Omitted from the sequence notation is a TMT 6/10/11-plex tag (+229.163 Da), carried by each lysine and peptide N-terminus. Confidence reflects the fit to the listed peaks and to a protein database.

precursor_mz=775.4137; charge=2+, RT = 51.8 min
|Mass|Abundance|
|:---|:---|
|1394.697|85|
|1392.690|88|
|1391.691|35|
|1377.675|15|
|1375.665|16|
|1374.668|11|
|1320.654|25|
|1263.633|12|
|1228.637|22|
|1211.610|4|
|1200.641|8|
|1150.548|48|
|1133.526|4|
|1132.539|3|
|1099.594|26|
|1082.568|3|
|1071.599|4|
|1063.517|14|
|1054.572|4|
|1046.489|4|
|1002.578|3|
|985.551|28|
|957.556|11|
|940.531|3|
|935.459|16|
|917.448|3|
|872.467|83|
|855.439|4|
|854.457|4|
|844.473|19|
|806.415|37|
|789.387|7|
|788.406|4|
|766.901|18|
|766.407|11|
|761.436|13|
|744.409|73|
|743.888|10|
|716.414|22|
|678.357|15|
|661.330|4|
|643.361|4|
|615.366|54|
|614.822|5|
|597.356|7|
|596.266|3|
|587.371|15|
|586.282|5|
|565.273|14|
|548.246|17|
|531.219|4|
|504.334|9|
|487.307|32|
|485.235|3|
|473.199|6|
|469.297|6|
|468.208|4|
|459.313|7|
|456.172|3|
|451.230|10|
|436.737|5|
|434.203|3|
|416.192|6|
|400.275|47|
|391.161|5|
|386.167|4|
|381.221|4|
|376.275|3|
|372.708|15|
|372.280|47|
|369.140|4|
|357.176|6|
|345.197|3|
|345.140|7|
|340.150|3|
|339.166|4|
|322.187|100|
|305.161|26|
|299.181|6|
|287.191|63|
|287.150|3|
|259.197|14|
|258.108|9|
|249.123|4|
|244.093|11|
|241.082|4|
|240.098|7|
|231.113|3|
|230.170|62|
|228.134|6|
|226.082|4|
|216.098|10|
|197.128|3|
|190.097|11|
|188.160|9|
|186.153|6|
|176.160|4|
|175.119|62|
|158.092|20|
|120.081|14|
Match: GISQEQLNEFR
Chance of being right: 0.99
Other possibilities: none in contention
Monoisotopic mass: 1548.8099 Da; Mass error: +1.9 ppm; Cleavages seen: 10 of 10; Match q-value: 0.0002; Source protein: Alpha-actinin, sarcomeric (Actn, P18091); Protein positions: 774-784; Precursor neutral mass: 1548.813 Da; Stretches of unproven order: none
Ion assignments:
F immonium	120.081
y_1-NH3	158.092
y_1	175.119
internal SQ	216.098
internal NE-H2O	226.082
internal LN	228.134
whole tag	230.170
internal QE-H2O	240.098
internal NE	244.093
internal QE	258.108
a_1	259.197
b_1	287.191
y_2-NH3	305.161
y_2	322.187
internal LNE-H2O	339.166
internal SQE	345.140
internal LNE	357.176
a_2	372.280
internal QEQ	386.167
internal NEF	391.161
b_2	400.275
y_3-NH3	434.203
y_3	451.230
a_3	459.313
b_3-H2O	469.297
internal SQEQ	473.199
internal EQLN	485.235
b_3	487.307
y_4-NH3	548.246
y_4	565.273
a_4	587.371
b_4-H2O	597.356
b_4	615.366
y_5-NH3	661.330
y_5	678.357
a_5	716.414
b_5	744.409
parent-H2O(2+)	766.407
parent-NH3(2+)	766.901
y_6-H2O	788.406
y_6-NH3	789.387
y_6	806.415
a_6	844.473
b_6-H2O	854.457
b_6-NH3	855.439
b_6	872.467
y_7-H2O	917.448
y_7	935.459
a_7	957.556
b_7	985.551
y_8-NH3	1046.489
y_8	1063.517
a_8	1071.599
b_8-NH3	1082.568
b_8	1099.594
y_9-H2O	1132.539
y_9-NH3	1133.526
y_9	1150.548
a_9	1200.641
b_9-NH3	1211.610
b_9	1228.637
y_10	1263.633

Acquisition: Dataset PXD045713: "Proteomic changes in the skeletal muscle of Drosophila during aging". The sample under study is from Drosophila melanogaster. Recorded for this sample: run type: fraction series; strain: w1118; material: thorax (skeletal muscle), male; mixed conditions: age 1 week and 8 weeks; fraction: 12. Digestion: trypsin. The fragmentation method was HCD, and the measurements were made on Orbitrap Fusion.